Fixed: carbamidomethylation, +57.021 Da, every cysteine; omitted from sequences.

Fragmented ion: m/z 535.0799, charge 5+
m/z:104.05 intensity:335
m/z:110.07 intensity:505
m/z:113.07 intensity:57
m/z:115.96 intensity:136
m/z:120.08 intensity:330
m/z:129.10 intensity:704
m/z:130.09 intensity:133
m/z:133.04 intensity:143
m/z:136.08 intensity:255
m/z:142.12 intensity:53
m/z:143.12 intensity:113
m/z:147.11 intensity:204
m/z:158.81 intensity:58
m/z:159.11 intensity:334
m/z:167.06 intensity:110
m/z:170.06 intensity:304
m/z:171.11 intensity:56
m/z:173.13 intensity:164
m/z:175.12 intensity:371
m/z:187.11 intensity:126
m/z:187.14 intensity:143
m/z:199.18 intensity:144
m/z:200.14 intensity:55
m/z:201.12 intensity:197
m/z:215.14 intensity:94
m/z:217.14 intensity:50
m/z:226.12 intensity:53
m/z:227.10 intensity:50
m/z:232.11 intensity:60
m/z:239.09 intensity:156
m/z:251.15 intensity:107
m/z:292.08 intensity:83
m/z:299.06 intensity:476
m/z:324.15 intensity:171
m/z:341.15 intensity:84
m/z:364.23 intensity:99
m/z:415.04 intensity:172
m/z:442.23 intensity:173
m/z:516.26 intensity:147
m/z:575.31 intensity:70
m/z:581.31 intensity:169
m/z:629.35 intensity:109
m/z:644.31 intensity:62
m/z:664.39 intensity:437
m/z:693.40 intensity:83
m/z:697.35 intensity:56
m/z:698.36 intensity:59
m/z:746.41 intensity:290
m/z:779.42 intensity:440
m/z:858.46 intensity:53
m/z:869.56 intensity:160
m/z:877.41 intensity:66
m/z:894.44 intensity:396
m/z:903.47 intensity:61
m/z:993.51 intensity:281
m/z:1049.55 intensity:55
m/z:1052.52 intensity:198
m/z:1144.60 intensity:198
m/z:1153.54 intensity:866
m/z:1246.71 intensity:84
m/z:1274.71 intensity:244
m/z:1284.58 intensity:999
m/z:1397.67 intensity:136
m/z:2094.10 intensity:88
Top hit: IIHTDIKPENILMCVDDAYVRR - high
Modified residues: only the fixed ones | Elemental formula: C116H191N33O35S2 | Precursor error: +0.4 ppm | Bonds covered: 11 of 21 | Species: Homo sapiens | Precursor neutral mass: 2670.363 Da | Order not fixed by the main ion series: I1-H3, T4-I6, K7-N10, A18-R21
Fragment matches: 1284.58 y10, 1153.54 y9, 110.07 H immonium, 779.42 y6, 664.39 y5, 894.44 y7, 175.12 y1, 104.05 M immonium, 993.51 y8, 136.08 Y immonium, 1274.71 b11, 1144.60 b10-NH3, 581.31 b10²⁺, 199.18 a2, 133.04 C(cam) immonium, 1397.67 y11, 629.35 b11-NH3²⁺, 251.15 internal IH, 364.23 b3, 341.15 internal PEN, 1246.71 a11, 693.40 b6, 292.08 internal MC, 227.10 internal PE

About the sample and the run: Organism: Homo sapiens. Conditions of this sample: strain: HCT116; material: cells; treatment: DSP crosslinking; extract: immunoprecipitation, on-bead tryptic digest. Digestion was done with trypsin. The mass spectrometer used for acquisition was Q Exactive Plus. Peaks come from MaxQuant's processed lists, in which most multiply charged fragments are given as 1+.